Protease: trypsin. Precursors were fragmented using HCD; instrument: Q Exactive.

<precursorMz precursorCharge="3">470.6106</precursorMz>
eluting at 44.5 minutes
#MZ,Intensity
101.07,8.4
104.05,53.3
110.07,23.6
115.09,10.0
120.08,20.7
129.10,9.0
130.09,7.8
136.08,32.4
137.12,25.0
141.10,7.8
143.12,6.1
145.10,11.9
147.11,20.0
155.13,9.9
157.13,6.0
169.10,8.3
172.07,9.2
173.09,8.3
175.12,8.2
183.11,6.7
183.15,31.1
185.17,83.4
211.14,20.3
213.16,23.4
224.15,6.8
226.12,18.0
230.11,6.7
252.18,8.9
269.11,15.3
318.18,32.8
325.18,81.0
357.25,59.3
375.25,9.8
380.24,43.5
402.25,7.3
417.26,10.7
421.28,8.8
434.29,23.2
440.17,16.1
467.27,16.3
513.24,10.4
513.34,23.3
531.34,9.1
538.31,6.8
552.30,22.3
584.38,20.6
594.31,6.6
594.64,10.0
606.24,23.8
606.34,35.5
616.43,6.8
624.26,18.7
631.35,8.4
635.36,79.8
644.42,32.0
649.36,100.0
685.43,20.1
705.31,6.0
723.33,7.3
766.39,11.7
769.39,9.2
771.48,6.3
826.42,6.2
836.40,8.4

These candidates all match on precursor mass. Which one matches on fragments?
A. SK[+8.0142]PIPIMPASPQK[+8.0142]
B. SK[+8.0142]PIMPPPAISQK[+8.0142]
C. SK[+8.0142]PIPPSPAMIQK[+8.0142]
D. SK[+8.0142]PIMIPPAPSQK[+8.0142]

SK[+8.0142]PIPIMPASPQK[+8.0142] (A). Count of matched b and y ions: 11 for A, 3 for B, 4 for C and 7 for D.

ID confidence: very high
Annotation: {"101.07": "imm Q", "104.05": "imm M", "137.12": "y1-H2O", "155.13": "y1", "224.15": "b2", "318.18": "y6²⁺", "380.24": "y3", "417.26": "b4-NH3", "421.28": "internal-PIPI", "434.29": "b4", "467.27": "y4", "531.34": "b5", "538.31": "y5", "616.43": "a6", "635.36": "y6", "644.42": "b6", "766.39": "y7"}